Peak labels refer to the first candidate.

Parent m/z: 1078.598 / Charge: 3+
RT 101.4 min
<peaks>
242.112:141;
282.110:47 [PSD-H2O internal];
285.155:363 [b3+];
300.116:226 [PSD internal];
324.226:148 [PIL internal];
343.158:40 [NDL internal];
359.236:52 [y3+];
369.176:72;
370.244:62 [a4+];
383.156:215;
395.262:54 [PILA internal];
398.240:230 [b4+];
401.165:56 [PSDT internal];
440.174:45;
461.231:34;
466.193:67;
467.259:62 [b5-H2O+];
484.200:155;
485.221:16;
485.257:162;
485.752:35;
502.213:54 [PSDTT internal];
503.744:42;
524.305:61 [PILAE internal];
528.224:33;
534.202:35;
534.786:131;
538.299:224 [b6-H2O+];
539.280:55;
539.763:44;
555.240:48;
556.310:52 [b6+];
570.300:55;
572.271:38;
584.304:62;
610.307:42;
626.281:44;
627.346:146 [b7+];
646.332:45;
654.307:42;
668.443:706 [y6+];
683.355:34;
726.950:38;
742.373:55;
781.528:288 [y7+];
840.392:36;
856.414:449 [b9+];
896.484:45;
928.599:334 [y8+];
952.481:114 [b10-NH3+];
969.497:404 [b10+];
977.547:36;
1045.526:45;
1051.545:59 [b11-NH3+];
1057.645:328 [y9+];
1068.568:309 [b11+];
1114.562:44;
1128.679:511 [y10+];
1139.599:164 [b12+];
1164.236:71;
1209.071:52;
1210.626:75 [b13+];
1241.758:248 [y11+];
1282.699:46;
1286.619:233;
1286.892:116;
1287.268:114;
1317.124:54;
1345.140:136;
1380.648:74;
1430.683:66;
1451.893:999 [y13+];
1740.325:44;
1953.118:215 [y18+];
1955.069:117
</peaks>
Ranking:
1) [Carbamidomethyl]-VGAISAANDLVAAAPSDTTPILAEFLPVIIAR, 75%

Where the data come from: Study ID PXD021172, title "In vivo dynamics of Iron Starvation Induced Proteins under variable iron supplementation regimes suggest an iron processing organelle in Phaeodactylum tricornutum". The sample under study is from Phaeodactylum tricornutum. Sample details: material: cells. The enzyme used for digestion was trypsin. Note that the instrument was Q Exactive Plus.